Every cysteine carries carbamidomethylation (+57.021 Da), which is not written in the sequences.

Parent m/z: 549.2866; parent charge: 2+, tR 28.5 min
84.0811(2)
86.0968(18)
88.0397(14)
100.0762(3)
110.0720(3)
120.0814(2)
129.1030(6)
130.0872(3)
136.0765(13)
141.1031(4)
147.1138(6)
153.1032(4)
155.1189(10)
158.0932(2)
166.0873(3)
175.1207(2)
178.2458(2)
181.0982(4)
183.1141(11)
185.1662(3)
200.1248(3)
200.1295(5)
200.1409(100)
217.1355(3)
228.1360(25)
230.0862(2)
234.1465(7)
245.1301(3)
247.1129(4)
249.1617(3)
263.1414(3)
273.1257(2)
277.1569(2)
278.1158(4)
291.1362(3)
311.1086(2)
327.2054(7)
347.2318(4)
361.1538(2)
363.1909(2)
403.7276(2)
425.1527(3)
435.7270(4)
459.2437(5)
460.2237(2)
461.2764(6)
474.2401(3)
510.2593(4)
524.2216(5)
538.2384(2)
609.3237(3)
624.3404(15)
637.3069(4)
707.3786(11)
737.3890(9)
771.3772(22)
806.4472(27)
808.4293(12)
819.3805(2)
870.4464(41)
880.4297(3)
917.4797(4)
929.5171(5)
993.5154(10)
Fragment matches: 84.0811 = imm. K-NH3, 86.0968 = imm. L/I, 129.1030 = y1-H2O, 130.0872 = y1-NH3, 136.0765 = imm. Y, 147.1138 = y1, 200.1409 = a2, 228.1360 = b2, 234.1465 = y2, 247.1129 = internal-VM[+15.9949], 278.1158 = internal-YN, 311.1086 = internal-M[+15.9949]Y, 327.2054 = b3, 347.2318 = y3, 403.7276 = y7-CH4SO^2, 425.1527 = internal-M[+15.9949]YN, 435.7270 = y7^2, 461.2764 = y4, 474.2401 = b4, 524.2216 = internal-VM[+15.9949]YN, 538.2384 = internal-M[+15.9949]YNI, 624.3404 = y5, 637.3069 = b5, 707.3786 = y6-CH4SO, 771.3772 = y6, 806.4472 = y7-CH4SO, 870.4464 = y7
Putative IDs:
#1 NIVM[+15.9949]YNISK (0.99)
Formula: C48H80N12O15S | Theoretical neutral mass: 1096.5587 Da | Bonds covered: 7 of 8 | Measured neutral mass: 1096.559 Da | Residues whose order the peaks leave open: N1-I2

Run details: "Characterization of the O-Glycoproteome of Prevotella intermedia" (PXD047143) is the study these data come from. The sample comes from Prevotella intermedia ATCC 25611 = DSM 20706. Experimental condition: strain: ATCC 25611. Protease: trypsin. Acquired on Orbitrap Fusion Lumos.